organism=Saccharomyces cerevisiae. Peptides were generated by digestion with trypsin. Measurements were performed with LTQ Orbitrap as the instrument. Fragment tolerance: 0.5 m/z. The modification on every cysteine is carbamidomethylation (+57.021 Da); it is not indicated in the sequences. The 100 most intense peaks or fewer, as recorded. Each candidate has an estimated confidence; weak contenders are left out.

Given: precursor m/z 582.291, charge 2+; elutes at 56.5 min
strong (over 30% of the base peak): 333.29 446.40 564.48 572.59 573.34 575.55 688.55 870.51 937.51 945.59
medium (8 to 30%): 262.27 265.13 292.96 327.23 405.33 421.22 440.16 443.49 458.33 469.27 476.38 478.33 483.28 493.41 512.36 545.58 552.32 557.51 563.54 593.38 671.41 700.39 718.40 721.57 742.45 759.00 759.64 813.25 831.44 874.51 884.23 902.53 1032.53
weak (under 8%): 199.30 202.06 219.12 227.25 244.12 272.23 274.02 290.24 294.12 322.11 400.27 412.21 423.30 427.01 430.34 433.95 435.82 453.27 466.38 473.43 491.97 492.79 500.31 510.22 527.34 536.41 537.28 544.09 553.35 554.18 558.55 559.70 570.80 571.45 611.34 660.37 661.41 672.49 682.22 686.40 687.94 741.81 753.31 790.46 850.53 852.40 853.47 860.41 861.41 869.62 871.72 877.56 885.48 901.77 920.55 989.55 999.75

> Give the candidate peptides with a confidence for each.
MSADAIEIASR
Confidence in the match: almost certain, 99%
Alternatives: n/a

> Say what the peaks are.
mz,ion
333.29,y_3
446.40,y_4
575.55,y_5
688.55,y_6
759.64,y_7
874.51,y_8
945.59,y_9
1032.53,y_10
219.12,b_2
290.24,b_3
405.33,b_4
476.38,b_5
718.40,b_7
831.44,b_8
902.53,b_9
989.55,b_10
557.51,y_5-H2O
671.41,y_6-NH3
742.45,y_7-NH3
272.23,b_3-H2O
458.33,b_5-H2O
571.45,b_6-H2O
700.39,b_7-H2O
262.27,y_2 or a_3
573.34,p-H2O^2+
558.55,y_5-H2O isotope

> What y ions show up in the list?
y3, y4, y5, y6, y7, y8, y9 and y10.

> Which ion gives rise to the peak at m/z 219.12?
The ion b_2 accounts for m/z 219.12: the first 2 residues (MS), charge 1+.

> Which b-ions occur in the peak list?
b2, b3, b4, b5, b7, b8, b9 and b10.

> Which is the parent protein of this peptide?
Origin recognition complex subunit 1 (ORC1, P54784), residues 684 to 694.